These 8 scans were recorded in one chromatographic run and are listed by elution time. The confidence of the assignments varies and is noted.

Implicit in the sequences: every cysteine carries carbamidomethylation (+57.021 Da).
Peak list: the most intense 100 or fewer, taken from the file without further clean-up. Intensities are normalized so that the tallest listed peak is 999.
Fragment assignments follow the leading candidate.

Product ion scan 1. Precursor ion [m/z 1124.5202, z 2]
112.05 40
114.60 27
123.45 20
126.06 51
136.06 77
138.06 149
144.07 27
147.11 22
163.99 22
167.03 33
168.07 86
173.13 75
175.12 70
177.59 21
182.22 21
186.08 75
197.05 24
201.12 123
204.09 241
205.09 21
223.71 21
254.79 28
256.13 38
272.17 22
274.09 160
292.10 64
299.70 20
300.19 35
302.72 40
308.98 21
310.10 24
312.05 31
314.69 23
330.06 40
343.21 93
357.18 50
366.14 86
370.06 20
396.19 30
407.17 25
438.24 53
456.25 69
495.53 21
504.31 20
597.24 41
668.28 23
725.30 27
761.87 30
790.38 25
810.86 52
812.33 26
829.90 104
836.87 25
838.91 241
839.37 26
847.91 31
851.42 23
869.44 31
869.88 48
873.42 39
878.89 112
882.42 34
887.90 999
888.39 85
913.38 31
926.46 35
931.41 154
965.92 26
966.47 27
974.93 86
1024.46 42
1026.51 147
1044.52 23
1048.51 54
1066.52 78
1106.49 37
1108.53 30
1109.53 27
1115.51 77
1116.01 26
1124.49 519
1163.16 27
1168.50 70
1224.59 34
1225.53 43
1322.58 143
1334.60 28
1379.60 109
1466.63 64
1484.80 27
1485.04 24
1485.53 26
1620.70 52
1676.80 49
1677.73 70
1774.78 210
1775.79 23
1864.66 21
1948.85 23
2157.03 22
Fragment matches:
ion	m/z
y(20)++	887.90
y(20)-H3PO4++	838.91
y(20)+	1774.78
y(21)++	931.41
y(14)+	1322.58
b(2)+	201.12
y(20)-H2O++	878.89
y(15)+	1379.60
y(3)+	343.21
y(22)++	974.93
y(20)++ isotope	888.39
prec-H2O++	1115.51
a(2)+	173.13
y(1)+	175.12
y(19)+	1677.73
y(12)+	1168.50
b(5)-H2O+	456.25
y(16)+	1466.63
y(18)+	1620.70
y(18)++	810.86
PGTT internal	357.18
y(20)-H3PO4+	1676.80
y(13)+	1225.53
y(23)++	1024.46
y(5)+	597.24
PGT internal	256.13
b(3)+	300.19
b(11)+	926.46
y(14)-H3PO4+	1224.59
y(21)-H3PO4++	882.42
y(9)+	913.38
b(10)+	869.44
PGPGS internal	396.19
y(18)-H3PO4++	761.87
y(7)+	725.30
prec-H2O++ isotope	1116.01
y(22)-H2O++	965.92
y(19)++	839.37
y(8)+	812.33
y(19)-H3PO4++	790.38
b(10)-H2O+	851.42
y(6)+	668.28
y(20)+ isotope	1775.79
y(22)+	1948.85
Putative peptide: TVVSSPGPGSGPGPGTTSGASS[+79.9663]PAR
Estimated probability: 85%
Runners-up: TVVSSPGPGSGPGPGTTSGAS[+79.9663]SPAR (confidence 10%)
Elemental formula: C89H147N28O38P
Precursor error: +4.0 ppm
Share of listed intensity explained: 55%
Protein: SH3-containing GRB2-like protein 3-interacting protein 1 (SGIP1, Q9BQI5)
Organism: Homo sapiens
Measured neutral mass: 2247.026 Da

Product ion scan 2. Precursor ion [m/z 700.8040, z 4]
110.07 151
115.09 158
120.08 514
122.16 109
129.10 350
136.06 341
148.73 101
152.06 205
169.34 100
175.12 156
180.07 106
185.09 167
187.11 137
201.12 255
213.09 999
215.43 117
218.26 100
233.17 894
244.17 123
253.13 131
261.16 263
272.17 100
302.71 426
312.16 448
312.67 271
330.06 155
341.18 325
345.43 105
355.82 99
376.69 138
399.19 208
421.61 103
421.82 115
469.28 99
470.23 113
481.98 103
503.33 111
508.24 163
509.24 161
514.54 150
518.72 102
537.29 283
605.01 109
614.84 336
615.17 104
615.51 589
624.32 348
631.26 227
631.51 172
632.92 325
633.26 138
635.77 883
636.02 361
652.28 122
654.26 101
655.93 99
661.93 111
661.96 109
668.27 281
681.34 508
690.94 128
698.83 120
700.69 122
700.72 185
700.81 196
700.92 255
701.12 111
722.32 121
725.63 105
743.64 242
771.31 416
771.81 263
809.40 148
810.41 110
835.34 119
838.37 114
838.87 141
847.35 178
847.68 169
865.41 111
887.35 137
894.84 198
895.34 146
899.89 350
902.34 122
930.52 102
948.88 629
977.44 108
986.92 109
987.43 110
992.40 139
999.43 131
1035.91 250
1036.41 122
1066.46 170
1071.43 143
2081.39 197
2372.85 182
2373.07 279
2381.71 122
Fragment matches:
ion	m/z
a(2)+	233.17
y(25)++++	635.77
y(18)++	948.88
imm(F)	120.08
y(7)+	681.34
PDV internal	312.16
y(15)++	771.31
y(25)++++ isotope	636.02
y(18)-H3PO4++	899.89
y(6)+	624.32
y(7)++	341.18
y(18)+++	632.92
y(5)+	537.29
y(6)++	312.67
b(2)+	261.16
y(15)++ isotope	771.81
y(20)++	1035.91
y(22)+++	743.64
PDVS internal	399.19
prec++++	700.81
y(25)+++	847.35
y(25)+++ isotope	847.68
imm(H)	110.07
y(15)+++	514.54
y(9)+	809.40
y(21)++	1071.43
y(19)++	992.40
y(18)+++ isotope	633.26
y(8)++	376.69
y(2)+	253.13
y(20)+++	690.94
y(20)++ isotope	1036.41
y(15)-H3PO4++	722.32
PDVSA internal	470.23
y(19)+++	661.93
y(9)+ isotope	810.41
y(20)-H3PO4++ isotope	987.43
y(20)-H3PO4++	986.92
y(13)++	654.26
Putative peptide: FLPDVSASSPEEPHS[+79.9663]DSEGAGSGARPH
Estimated probability: 50%
Runners-up: FLPDVSASSPEEPHSDS[+79.9663]EGAGSGARPH (confidence 45%)
Protein: Reticulophagy regulator 2 (RETREG2, Q8NC44)
Organism: Homo sapiens
Measured neutral mass: 2799.187 Da

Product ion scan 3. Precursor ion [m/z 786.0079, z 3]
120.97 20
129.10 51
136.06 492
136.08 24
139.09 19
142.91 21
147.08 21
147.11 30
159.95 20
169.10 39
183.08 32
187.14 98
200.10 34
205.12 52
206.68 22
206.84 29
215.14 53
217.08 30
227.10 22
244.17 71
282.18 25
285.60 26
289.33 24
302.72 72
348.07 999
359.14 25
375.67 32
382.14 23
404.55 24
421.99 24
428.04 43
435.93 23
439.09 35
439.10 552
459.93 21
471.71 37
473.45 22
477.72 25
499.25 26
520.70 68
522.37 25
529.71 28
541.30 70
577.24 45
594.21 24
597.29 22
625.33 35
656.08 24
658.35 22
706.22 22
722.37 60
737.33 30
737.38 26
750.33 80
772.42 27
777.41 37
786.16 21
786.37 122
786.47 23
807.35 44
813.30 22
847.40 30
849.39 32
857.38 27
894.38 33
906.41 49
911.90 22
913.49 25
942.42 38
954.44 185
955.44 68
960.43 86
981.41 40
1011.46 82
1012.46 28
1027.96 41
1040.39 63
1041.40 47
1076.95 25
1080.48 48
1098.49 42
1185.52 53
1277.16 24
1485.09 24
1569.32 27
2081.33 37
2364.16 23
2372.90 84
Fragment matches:
ion	m/z
y(9)+	954.44
a(2)+	187.14
b(10)-H3PO4+	960.43
y(10)+	1011.46
y(9)+ isotope	955.44
b(10)-H2O+	1040.39
y(12)+	1185.52
b(2)+	215.14
y(2)+	205.12
y(11)-H2O+	1080.48
b(10)-H2O+ isotope	1041.40
y(11)+	1098.49
y(10)+ isotope	1012.46
y(8)+	857.38
b(5)-H3PO4+	499.25
y(9)++	477.72
b(3)+	382.14
b(7)+	813.30
Putative peptide: TLS[+79.9663]QSSESGTLSSGPPGHTMEVS
Estimated probability: 85%
Runners-up: TLSQS[+79.9663]SESGTLSSGPPGHTMEVS (confidence 5%)
Elemental formula: C92H151N26O42PS
Precursor error: +3.4 ppm
Share of listed intensity explained: 19%
Protein: Protein NDRG2 (NDRG2, Q9UN36)
Organism: Homo sapiens
Measured neutral mass: 2355.002 Da

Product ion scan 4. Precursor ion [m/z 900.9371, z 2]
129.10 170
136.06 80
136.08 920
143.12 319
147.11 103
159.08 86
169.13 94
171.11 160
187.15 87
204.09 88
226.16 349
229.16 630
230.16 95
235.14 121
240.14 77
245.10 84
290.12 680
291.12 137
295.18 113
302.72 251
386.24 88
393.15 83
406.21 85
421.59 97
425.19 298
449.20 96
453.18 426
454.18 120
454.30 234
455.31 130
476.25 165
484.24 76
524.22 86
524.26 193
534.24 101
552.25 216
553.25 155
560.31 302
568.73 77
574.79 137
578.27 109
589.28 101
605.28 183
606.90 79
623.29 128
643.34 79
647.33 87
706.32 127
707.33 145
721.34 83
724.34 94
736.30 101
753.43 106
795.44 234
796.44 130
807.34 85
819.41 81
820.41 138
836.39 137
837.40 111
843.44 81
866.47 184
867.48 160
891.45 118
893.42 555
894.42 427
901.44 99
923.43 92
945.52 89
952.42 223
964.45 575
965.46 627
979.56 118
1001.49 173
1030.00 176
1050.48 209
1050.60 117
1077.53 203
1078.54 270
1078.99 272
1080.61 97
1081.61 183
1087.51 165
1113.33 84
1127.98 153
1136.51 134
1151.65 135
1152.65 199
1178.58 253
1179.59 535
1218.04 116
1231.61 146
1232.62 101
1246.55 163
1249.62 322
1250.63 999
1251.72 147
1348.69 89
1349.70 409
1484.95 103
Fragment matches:
ion	m/z
imm(Y)	136.08
b(3)+	290.12
y(2)+	229.16
y(9)+ isotope	965.46
y(9)+	964.45
y(8)+	893.42
y(8)+ isotope	894.42
b(4)+	453.18
y(12)+	1249.62
a(4)+	425.19
y(10)+ isotope	1078.54
y(11)+	1178.58
y(4)+	454.30
y(8)-H3PO4+	795.44
b(5)+	552.25
y(10)+	1077.53
a(5)+	524.26
y(9)-H3PO4+	866.47
b(6)-H2O+	605.28
y(9)-H3PO4+ isotope	867.48
b(5)+ isotope	553.25
y(12)-H2O+	1231.61
b(3)+ isotope	291.12
y(7)+	836.39
y(12)-H3PO4+	1151.65
y(8)-H3PO4+ isotope	796.44
y(4)+ isotope	455.31
b(6)+	623.29
b(7)-H2O+	706.32
b(4)+ isotope	454.18
y(10)-H3PO4+	979.56
y(7)+ isotope	837.40
b(5)-H2O+	534.24
y(12)-H2O+ isotope	1232.62
y(11)-H3PO4+	1080.61
y(2)+ isotope	230.16
b(7)+	724.34
y(13)+	1348.69
b(2)+	159.08
S[+79.9663]PK internal	393.15
b(8)-H2O+	819.41
Putative peptide: TGMYVATLAGSQS[+79.9663]PKPL
Estimated probability: 98%
Elemental formula: C76H126N19O27PS
Precursor error: +3.8 ppm
Share of listed intensity explained: 51%
Protein: Sodium-dependent proline transporter (SLC6A7, Q99884)
Organism: Homo sapiens
Measured neutral mass: 1799.860 Da

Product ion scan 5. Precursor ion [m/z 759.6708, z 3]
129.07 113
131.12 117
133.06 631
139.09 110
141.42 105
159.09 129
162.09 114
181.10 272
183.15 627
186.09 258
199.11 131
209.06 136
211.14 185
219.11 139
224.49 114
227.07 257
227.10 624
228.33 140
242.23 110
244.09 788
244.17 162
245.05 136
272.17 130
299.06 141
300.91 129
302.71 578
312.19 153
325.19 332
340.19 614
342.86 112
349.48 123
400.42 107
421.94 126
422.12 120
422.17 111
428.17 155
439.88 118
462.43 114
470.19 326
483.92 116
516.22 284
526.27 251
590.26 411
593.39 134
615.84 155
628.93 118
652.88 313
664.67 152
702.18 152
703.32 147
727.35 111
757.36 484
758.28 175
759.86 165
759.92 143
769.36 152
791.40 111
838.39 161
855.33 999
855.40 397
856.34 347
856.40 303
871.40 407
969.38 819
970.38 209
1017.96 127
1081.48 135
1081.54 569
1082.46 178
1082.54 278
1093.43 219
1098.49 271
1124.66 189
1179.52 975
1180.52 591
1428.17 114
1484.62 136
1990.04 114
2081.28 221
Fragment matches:
ion	m/z
y(7)+	855.33
y(10)+	1179.52
y(8)+	969.38
b(2)+	244.09
PI-CO internal	183.15
PE internal	227.10
PEI internal	340.19
y(10)+ isotope	1180.52
y(10)-H3PO4+	1081.54
y(7)-H3PO4+	757.36
y(10)++	590.26
y(8)-H3PO4+	871.40
y(7)+ isotope	856.34
PIN internal	325.19
b(4)+	470.19
y(10)-H3PO4+ isotope	1082.54
b(10)+	1098.49
GQ internal	186.09
b(2)-NH3+	227.07
PEIW internal	526.27
y(8)+ isotope	970.38
PI internal	211.14
y(9)+	1082.46
y(2)+	244.17
y(7)++	428.17
b(6)+	769.36
y(19)++	1081.48
PE-CO internal	199.11
imm(W)	159.09
Putative peptide: DQPEIWGSGQPINPSMES[+79.9663]PK
Estimated probability: 85%
Runners-up: none of these (confidence 15%)
Elemental formula: C95H146N25O36PS
Precursor error: +3.7 ppm
Share of listed intensity explained: 58%
Protein: SH3-containing GRB2-like protein 3-interacting protein 1 (SGIP1, Q9BQI5)
Organism: Homo sapiens
Measured neutral mass: 2275.991 Da

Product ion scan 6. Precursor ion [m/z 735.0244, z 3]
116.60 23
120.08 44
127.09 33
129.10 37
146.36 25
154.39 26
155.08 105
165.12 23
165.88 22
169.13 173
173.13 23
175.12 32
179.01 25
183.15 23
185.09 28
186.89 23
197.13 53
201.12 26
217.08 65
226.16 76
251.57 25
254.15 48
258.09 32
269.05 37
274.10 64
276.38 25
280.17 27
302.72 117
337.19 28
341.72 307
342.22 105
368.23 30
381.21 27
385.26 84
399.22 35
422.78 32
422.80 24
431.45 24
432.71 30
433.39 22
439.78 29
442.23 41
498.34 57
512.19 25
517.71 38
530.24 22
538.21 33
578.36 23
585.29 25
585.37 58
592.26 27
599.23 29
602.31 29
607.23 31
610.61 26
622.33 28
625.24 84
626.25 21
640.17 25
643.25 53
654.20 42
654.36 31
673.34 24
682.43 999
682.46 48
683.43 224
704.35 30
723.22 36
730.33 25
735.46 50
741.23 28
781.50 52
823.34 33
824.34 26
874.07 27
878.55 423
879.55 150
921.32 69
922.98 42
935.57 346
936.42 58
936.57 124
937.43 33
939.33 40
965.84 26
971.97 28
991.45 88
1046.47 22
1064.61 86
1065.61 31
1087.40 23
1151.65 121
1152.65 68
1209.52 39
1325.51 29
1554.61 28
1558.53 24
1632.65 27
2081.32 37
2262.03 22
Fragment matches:
ion	m/z
y(6)+	682.43
y(8)+	878.55
y(9)+	935.57
y(6)++	341.72
y(6)+ isotope	683.43
PV-CO internal	169.13
y(8)+ isotope	879.55
y(9)+ isotope	936.57
y(11)+	1151.65
y(6)++ isotope	342.22
GP internal	155.08
y(10)+	1064.61
y(3)+	385.26
b(8)-H2O+	921.32
y(11)+ isotope	1152.65
SE internal	217.08
SEG internal	274.10
y(5)+	585.37
y(4)+	498.34
PV internal	197.13
b(6)-H3PO4+	643.25
y(7)+	781.50
GPV internal	254.15
b(5)+	654.20
b(8)+	939.33
b(2)+	269.05
b(6)-H2O+	723.22
SPTI internal	399.22
GP-CO internal	127.09
PC internal	258.09
y(1)+	175.12
y(10)+ isotope	1065.61
y(3)-NH3+	368.23
y(8)++	439.78
b(12)+	1325.51
SP internal	185.09
b(6)+	741.23
PVPS internal	381.21
IS internal	201.12
PTISEG internal	585.29
IS-CO internal	173.13
Putative peptide: TS[+79.9663]PCQSPTISEGPVPSLPIR
Estimated probability: 85%
Runners-up: T[+79.9663]SPCQSPTISEGPVPSLPIR (confidence 10%)
Elemental formula: C91H152N25O34PS
Precursor error: +5.5 ppm
Share of listed intensity explained: 69%
Protein: Synaptojanin-1 (SYNJ1, O43426)
Organism: Homo sapiens
Measured neutral mass: 2202.051 Da

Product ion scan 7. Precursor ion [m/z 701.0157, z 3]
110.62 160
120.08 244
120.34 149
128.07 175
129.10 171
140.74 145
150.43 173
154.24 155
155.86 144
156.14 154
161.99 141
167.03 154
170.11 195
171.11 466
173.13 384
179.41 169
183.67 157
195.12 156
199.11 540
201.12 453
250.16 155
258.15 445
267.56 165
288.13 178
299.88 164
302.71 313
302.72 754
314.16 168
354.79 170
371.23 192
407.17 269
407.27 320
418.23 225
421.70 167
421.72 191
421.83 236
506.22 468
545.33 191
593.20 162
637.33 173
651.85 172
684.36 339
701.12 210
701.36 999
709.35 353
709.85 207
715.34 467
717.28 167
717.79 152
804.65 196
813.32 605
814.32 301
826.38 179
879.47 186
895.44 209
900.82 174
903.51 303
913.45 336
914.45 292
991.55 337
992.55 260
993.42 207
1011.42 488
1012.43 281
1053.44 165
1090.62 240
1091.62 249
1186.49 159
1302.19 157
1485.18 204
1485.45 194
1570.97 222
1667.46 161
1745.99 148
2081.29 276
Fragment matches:
ion	m/z
y(7)+	813.32
y(9)+	1011.42
y(9)++	506.22
y(7)-H3PO4+	715.34
b(2)+	201.12
b(3)+	258.15
a(2)+	173.13
y(13)++	709.35
b(7)+	684.36
b(10)+	991.55
y(9)-H3PO4+	913.45
PPLV internal	407.27
y(7)+ isotope	814.32
y(9)-H3PO4+ isotope	914.45
y(9)+ isotope	1012.43
y(7)++	407.17
b(10)+ isotope	992.55
b(11)+ isotope	1091.62
b(11)+	1090.62
y(4)+	418.23
y(13)++ isotope	709.85
y(9)-H2O+	993.42
b(4)+	371.23
y(1)-H2O+	129.10
Putative peptide: SIGISPEPPLVPTPMS[+79.9663]PSSK
Estimated probability: 85%
Runners-up: none of these (confidence 15%)
Elemental formula: C90H150N21O32PS
Precursor error: +1.8 ppm
Share of listed intensity explained: 41%
Measured neutral mass: 2100.025 Da

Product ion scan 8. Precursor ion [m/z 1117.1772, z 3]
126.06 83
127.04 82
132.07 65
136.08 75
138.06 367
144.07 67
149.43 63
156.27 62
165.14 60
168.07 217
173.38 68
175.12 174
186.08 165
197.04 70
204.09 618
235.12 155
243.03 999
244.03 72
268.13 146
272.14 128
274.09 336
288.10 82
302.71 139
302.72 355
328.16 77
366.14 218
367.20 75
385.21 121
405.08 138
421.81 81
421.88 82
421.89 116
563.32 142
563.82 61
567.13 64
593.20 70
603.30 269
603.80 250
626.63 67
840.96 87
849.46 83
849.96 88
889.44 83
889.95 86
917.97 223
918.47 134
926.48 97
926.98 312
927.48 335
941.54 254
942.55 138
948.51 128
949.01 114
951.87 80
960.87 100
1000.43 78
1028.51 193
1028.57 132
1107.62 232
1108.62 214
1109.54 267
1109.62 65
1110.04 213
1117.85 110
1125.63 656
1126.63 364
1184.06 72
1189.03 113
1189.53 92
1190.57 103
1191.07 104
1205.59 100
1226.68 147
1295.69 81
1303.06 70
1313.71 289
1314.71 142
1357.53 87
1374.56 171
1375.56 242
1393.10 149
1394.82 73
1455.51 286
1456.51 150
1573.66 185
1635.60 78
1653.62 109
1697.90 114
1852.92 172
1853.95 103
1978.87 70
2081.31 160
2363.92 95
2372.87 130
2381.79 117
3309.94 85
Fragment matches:
ion	m/z
y(11)+	1125.63
y(11)+ isotope	1126.63
y(13)+	1313.71
y(9)+	941.54
y(11)-H2O+	1107.62
y(11)-H2O+ isotope	1108.62
y(1)+	175.12
y(12)+	1226.68
y(11)++	563.32
y(13)+ isotope	1314.71
y(9)+ isotope	942.55
y(10)+	1028.57
b(2)+	272.14
y(19)++	948.51
PSTV internal	385.21
y(19)++ isotope	949.01
y(17)+	1697.90
b(18)-NH3++	960.87
y(17)++ isotope	849.96
y(17)++	849.46
y(13)-H2O+	1295.69
b(15)-NH3+	1635.60
y(11)-H2O+ 2nd isotope	1109.62
y(11)++ isotope	563.82
Putative peptide: RDPS[+79.9663]SNDIN[+0.9840]GGMEPTPSTVSTPSPSADLLGLR
Estimated probability: 70%
Runners-up: RDPS[+79.9663]SN[+0.9840]DINGGMEPTPSTVSTPSPSADLLGLR (confidence 10%); none of these (confidence 20%)
Protein: AP-2 complex subunit alpha-1 (AP2A1, O95782)
Organism: Homo sapiens
Measured neutral mass: 3348.510 Da

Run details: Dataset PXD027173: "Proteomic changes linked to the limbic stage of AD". Source species: Homo sapiens. Experimental condition: material: brain tissue, perirhinal cortex; clinical group: Alzheimer's disease (Braak stage III-IV); extract: Fe(III)-IMAC phosphopeptide enrichment. For digestion, trypsin was used. Instrument: Q Exactive HF, HCD.